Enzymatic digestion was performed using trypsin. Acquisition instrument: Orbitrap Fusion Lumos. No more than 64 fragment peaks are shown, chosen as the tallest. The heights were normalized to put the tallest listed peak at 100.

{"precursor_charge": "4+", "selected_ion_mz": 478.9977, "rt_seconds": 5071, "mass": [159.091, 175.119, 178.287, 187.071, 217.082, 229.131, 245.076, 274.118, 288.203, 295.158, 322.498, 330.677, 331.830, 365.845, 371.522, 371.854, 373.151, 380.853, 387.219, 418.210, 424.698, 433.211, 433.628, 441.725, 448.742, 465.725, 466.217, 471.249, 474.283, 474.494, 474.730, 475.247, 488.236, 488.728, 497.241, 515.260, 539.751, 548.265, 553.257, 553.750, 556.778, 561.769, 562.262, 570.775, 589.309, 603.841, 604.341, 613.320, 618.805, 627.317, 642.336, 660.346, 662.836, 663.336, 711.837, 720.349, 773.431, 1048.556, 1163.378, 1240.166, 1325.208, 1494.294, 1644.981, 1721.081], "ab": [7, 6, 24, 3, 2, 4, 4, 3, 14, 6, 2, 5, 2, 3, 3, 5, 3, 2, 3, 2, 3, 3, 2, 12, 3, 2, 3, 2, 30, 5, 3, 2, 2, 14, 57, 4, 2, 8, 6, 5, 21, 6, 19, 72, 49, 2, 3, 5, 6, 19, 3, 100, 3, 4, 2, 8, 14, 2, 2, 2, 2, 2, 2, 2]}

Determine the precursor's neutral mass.
By the relation M = (m/z − 1.00728) × 4, M is 1911.962 Da.

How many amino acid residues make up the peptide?
15 amino acid residues.

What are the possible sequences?
DEKHQINQFLADWLR
Confidence: high

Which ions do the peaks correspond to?
imm(W): 159.091
y1: 175.119
int(AD): 187.071
a2: 217.082
y3-NH3^2: 229.131
b2: 245.076
y2: 288.203
y4^2: 295.158
y5^2: 330.677
b8^3: 331.830
int(ADW): 373.151
b9^3: 380.853
y6^2: 387.219
b7-NH3^2: 424.698
b7^2: 433.211
y3: 474.283
precursor-H2O^4: 474.494
b8-H2O^2: 488.236
b8-NH3^2: 488.728
b8^2: 497.241
b9-H2O^2: 561.769
b9-NH3^2: 562.262
b9^2: 570.775
y4: 589.309
b10-NH3^2: 618.805
b10^2: 627.317
y5-H2O: 642.336
y5: 660.346
b11^2: 662.836
b11^2+i: 663.336
b12-NH3^2: 711.837
b12^2: 720.349
y6: 773.431
y8: 1048.556

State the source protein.
Uncharacterized protein YqiB (yqiB, P0ADU9), residues 113 to 127.

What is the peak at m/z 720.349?
Assignment for m/z 720.349: b12^2, i.e. the first 12 residues (DEKHQINQFLAD), charge 2+.

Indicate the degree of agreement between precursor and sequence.
The calculated m/z equals 478.9971; accordingly, the error equals +1.3 ppm.